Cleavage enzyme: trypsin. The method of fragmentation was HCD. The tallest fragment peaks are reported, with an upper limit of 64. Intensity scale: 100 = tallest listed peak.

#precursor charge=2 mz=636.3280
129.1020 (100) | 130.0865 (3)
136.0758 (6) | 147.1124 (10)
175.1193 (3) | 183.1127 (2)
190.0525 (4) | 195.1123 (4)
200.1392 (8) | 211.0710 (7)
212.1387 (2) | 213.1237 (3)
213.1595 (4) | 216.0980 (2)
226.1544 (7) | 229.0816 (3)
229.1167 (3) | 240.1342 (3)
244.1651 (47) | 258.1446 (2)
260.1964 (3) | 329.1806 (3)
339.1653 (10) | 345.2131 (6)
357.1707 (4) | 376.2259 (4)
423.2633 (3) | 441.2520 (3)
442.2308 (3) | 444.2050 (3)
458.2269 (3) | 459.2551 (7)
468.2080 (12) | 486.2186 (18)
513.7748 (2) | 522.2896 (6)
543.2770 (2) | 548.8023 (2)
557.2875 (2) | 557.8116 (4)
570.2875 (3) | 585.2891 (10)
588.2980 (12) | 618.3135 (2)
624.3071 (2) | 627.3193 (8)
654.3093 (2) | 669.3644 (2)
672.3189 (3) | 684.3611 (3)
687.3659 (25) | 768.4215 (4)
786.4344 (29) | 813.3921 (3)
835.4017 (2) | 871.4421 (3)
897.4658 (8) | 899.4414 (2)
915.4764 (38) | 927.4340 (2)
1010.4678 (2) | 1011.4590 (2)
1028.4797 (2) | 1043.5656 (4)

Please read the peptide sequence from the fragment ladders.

The uncharged mass of the precursor at m/z 636.3280 (2+) is 1270.641 Da.

In the y series, reading runs from the C-terminus and begins at water plus a proton (19.018):
y1 147.1124: +128.0946 = K
y2 244.1651: +97.0527 = P
y3 345.2131: +101.0480 = T
y4 459.2551: +114.0420 = N
y5 588.2980: +129.0429 = E
y6 687.3659: +99.0679 = V
y7 786.4344: +99.0685 = V
y8 915.4764: +129.0420 = E
y9 1043.5656: +128.0892 = K
From the last y ion to the intact peptide (MH+): 228.08 = a gap consistent with M + P, or N + N

b series, reading in from the N-terminus, initial value a proton (1.007):
b2 229.0816: +228.0743 = a gap consistent with M + P, or N + N
b4 486.2186: +257.1370 = a gap consistent with E + K, or R + T
b5 585.2891: +99.0705 = V
b6 684.3611: +99.0720 = V
b7 813.3921: +129.0310 = E
b8 927.4340: +114.0419 = N
b9 1028.4797: +101.0457 = T
From the last b ion to the whole peptide (MH+ - H2O): 225.16 = a gap consistent with K + P

What the steps support is [228.0743 Da]KEVVENTPK; they leave the rest open.

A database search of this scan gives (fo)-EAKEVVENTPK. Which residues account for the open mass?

(fo)-EA accounts for the 228.0743 gap (calc. 228.075).
Calculated mass 1270.640 Da; observed 1270.641 Da.

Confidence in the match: 90%
Ion assignments: 147.1124 y1, 244.1651 y2, 345.2131 y3, 459.2551 y4, 588.2980 y5, 687.3659 y6, 786.4344 y7, 915.4764 y8, 1043.5656 y9, 522.2896 y9(2+), 557.8116 y10(2+), 229.0816 b2, 486.2186 b4, 585.2891 b5, 684.3611 b6, 813.3921 b7, 927.4340 b8, 1028.4797 b9, 129.1020 y1-H2O, 130.0865 y1-NH3, 226.1544 y2-H2O, 442.2308 y4-NH3, 570.2875 y5-H2O, 768.4215 y7-H2O, 897.4658 y8-H2O, 513.7748 y9-NH3(2+), 548.8023 y10-H2O(2+), 211.0710 b2-H2O, 339.1653 b3-H2O, 468.2080 b4-H2O, 1010.4678 b9-H2O, 1011.4590 b9-NH3, 329.1806 a3, 458.2269 a4, 899.4414 a8, 627.3193 precursor-H2O(2+), 200.1392 int(AK), 216.0980 int(NT), 229.1167 int(EV), 240.1342 int(KE-H2O), 258.1446 int(KE), 444.2050 int(VENT)